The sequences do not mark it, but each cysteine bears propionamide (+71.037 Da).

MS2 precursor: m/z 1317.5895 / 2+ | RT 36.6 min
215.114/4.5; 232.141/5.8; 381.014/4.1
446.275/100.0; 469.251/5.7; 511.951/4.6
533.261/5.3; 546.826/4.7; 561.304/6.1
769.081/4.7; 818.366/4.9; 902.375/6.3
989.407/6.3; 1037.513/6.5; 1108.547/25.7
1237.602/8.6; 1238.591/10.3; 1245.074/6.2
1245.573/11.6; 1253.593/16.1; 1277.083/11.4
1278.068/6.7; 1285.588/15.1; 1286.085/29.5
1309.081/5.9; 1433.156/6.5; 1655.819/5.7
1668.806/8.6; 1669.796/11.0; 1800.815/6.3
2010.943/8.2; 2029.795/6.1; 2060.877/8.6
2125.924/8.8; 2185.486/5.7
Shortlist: {"QM[+15.9949]REM[+15.9949]EENFAVEAANYQDTIGR": "probable"}
Modified residues: oxidation on M2 and oxidation on M5; Molecular formula: C108H168N32O41S2; Calculated mass: 2633.1486 Da; Mass error: +6.0 ppm; Share of listed intensity explained: 60%; Bonds covered: 7 of 21; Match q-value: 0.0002; Neutral mass: 2633.164 Da
Explained peaks: 232.141 y2, 446.275 y4, 561.304 y5, 1037.513 y9, 1108.547 y10, 1237.602 y11, 1668.806 y15, 215.114 y2-17, 902.375 b7-64, 1285.588 precursor-64^2+, 1309.081 precursor-17^2+, 1286.085 precursor-64^2+ isotope, 1669.796 y15 isotope

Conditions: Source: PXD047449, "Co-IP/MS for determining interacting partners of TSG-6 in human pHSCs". Origin (species): Homo sapiens. Recorded for this sample: material: primary hepatic stellate cells; treatment: recombinant His-tagged TSG-6; time: 2 h; extract: anti-His tag co-immunoprecipitation. Protein digestion was performed with trypsin. Recorded with HCD fragmentation (instrument: Orbitrap Fusion).